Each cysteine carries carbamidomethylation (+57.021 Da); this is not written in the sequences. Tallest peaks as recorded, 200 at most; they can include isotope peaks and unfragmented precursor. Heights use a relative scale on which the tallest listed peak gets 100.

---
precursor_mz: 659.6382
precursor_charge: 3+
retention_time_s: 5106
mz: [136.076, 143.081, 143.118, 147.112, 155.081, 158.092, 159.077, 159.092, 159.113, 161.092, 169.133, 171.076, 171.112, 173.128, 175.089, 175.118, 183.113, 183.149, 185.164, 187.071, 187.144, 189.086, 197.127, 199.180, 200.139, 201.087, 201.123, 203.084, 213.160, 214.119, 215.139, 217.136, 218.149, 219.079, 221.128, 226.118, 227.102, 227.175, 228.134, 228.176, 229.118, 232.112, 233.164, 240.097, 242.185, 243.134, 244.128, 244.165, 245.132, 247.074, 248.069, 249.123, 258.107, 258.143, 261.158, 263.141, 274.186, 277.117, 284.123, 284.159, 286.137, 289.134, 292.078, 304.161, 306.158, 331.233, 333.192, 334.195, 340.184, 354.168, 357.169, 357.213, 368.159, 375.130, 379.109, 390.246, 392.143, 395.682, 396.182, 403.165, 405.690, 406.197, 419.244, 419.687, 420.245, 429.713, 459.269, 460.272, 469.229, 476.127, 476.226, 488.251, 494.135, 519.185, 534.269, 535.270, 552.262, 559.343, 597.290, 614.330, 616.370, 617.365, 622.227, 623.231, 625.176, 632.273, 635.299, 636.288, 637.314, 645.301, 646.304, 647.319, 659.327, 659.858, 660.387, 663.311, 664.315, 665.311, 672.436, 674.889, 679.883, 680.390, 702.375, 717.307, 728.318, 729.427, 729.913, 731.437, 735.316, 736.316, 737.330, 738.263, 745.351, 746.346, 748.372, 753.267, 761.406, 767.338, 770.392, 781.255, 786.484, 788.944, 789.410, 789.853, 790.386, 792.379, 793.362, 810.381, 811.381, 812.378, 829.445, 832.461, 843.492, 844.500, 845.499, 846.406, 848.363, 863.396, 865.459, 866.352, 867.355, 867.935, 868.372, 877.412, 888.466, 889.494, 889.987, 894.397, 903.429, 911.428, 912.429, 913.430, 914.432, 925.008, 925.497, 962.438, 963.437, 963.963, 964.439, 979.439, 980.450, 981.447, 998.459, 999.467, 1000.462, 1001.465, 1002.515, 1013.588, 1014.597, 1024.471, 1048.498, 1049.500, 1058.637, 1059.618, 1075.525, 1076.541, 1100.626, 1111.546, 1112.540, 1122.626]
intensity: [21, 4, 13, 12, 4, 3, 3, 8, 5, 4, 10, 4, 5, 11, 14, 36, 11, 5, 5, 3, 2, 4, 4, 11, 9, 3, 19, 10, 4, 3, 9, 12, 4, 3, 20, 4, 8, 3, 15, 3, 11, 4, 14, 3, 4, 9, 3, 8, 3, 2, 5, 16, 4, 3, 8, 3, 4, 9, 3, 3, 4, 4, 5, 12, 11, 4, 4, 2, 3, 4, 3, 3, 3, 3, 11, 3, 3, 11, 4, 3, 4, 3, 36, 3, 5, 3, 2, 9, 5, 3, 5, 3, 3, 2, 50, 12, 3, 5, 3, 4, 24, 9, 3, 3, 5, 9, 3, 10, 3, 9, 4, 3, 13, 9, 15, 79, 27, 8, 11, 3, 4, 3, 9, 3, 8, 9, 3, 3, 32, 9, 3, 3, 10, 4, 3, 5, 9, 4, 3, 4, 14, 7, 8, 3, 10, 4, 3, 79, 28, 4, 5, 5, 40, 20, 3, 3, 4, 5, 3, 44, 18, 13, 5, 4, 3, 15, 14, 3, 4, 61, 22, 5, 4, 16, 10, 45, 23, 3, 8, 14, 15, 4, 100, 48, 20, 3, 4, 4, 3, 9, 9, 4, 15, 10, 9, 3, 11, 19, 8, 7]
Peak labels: 175.118 y_1 | 306.158 y_2 | 419.244 y_3 | 534.269 y_4 | 663.311 y_5 | 810.381 y_6 | 405.690 y_6++ | 911.428 y_7 | 998.459 y_8 | 1111.546 y_9 | 242.185 b_2 | 357.213 b_3 | 488.251 b_4 | 735.316 b_6 | 368.159 b_6++ | 866.352 b_7 | 979.439 b_8 | 158.092 y_1-NH3 | 289.134 y_2-NH3 | 645.301 y_5-H2O | 894.397 y_7-NH3 | 980.450 y_8-H2O | 340.184 b_3-NH3 | 717.307 b_6-H2O | 161.092 ST-CO internal | 171.076 ST-H2O internal | 173.128 LS-CO internal | 183.113 LS-H2O internal | 189.086 ST internal | 201.123 LS internal | 217.136 ML-CO internal | 219.079 MS internal | 221.128 TF-CO internal | 229.118 DL internal | 244.128 KD internal | 245.132 ML internal | 247.074 DM internal | 248.069 SC internal | 249.123 TF internal | 277.117 FE internal | 292.078 CM internal | 379.109 MSC internal | 392.143 FED internal | 494.135 DMSC internal | 420.245 y_3 M+1 | 535.270 y_4 M+1 | 646.304 y_5-H2O M+1 | 664.315 y_5 M+1 | 736.316 b_6 M+1 | 811.381 y_6 M+1 | 812.378 y_6 M+2 | 867.355 b_7 M+1 | 912.429 y_7 M+1 | 913.430 y_7 M+2 | 914.432 y_7 M+3 | 981.447 y_8-H2O M+1 | 999.467 y_8 M+1 | 1000.462 y_8 M+2 | 1001.465 y_8 M+3 | 1112.540 y_9 M+1
Possible peptides:
- IKDMSCMLSTFEDLMR	99%
Theoretical neutral mass: 1975.8876 Da
Precursor error: +2.6 ppm
Intensity explained: 50%
Protein: Eukaryotic translation initiation factor 3 subunit C (A0A7M7QF20)
Position in protein: 67-82
Protein's organism: Nasonia vitripennis
Observed mass: 1975.893 Da
Order taken from the database: I1-K2, S5-C6

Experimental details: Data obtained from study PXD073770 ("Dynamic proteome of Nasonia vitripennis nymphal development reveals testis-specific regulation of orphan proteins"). The sample is from Nasonia vitripennis. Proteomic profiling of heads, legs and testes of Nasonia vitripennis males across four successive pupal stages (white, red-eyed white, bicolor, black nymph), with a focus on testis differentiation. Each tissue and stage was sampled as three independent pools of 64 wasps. Proteins were cut into peptides with trypsin. Analysis was carried out on Q Exactive HF.